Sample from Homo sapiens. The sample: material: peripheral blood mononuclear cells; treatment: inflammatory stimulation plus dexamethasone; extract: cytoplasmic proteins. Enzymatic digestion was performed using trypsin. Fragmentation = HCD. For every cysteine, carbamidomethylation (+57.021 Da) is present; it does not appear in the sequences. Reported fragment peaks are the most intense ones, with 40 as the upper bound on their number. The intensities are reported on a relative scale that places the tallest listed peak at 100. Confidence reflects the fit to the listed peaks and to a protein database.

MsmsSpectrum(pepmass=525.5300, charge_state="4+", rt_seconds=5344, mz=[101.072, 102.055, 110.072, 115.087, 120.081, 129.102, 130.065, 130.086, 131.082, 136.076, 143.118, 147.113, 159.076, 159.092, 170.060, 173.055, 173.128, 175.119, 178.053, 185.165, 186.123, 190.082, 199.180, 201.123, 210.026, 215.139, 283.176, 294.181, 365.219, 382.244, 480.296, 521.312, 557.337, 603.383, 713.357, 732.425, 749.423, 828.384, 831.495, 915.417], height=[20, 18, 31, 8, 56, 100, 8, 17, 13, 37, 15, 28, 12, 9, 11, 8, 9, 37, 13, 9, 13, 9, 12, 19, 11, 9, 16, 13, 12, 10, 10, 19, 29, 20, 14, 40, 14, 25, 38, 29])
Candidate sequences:
- ASDNDRVIDPGKVETLTIR (90%)
Modifications: none | Elemental formula: C88H151N27O32 | Theoretical neutral mass: 2098.1018 Da | Precursor mass error: -5.2 ppm | Explained intensity: 31% | Backbone bonds with an ion: 7 of 18 | From protein: Toll-like receptor 2 (TLR2, O60603) | Position in protein: 297-315 | Species: Homo sapiens | Precursor neutral mass: 2098.091 Da | Residues whose order the peaks leave open: A1-S2, D3-D9, P10-G11, T15-I18
Peak annotations:
175.119 → y1
603.383 → y5
732.425 → y6
831.495 → y7
480.296 → y8 2+
557.337 → y10 2+
159.076 → b2
186.123 → y3-H2O 2+
131.082 → a2
283.176 → int. PGK
382.244 → int. PGKV
102.055 → immonium E